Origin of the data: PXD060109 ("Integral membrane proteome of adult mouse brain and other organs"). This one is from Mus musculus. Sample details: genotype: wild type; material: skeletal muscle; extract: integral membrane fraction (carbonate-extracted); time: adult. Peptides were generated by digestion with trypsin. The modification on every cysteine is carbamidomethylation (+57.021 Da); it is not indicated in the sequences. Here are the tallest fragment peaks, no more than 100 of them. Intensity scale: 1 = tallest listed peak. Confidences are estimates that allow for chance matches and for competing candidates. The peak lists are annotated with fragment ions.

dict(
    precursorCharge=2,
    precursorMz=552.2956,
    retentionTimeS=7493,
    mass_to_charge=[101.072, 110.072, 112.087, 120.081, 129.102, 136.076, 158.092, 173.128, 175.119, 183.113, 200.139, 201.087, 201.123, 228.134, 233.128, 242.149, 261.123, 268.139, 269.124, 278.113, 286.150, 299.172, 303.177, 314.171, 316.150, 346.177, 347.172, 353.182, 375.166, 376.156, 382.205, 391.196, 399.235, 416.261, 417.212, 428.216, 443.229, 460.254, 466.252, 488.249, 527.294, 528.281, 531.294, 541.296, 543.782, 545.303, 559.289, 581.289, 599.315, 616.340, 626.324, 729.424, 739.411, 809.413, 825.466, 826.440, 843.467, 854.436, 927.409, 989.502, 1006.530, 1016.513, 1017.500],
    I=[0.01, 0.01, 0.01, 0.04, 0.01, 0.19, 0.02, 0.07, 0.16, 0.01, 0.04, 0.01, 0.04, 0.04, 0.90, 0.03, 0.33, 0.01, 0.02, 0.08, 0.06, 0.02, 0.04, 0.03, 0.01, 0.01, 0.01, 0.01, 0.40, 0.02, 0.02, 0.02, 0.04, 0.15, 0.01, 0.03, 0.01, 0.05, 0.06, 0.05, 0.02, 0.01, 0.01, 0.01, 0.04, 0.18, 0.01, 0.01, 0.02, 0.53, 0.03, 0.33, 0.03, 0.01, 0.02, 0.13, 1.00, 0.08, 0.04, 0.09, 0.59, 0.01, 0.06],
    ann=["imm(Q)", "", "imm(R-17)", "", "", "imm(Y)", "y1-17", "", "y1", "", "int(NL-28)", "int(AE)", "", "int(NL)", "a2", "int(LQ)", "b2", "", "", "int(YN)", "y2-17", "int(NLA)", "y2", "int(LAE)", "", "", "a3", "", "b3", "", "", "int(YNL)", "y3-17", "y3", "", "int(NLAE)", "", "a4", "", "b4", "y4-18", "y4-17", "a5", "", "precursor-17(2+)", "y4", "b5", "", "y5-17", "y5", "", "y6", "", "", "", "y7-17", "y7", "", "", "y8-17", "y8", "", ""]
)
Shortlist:
  PYNLAELQR: firm, 99%
Modified residues: none
Elemental formula: C49H78N14O15
Calculated mass: 1102.5771 Da
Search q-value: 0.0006
Organism: Mus musculus
Neutral mass: 1102.577 Da
Termini: one end was not made by the enzyme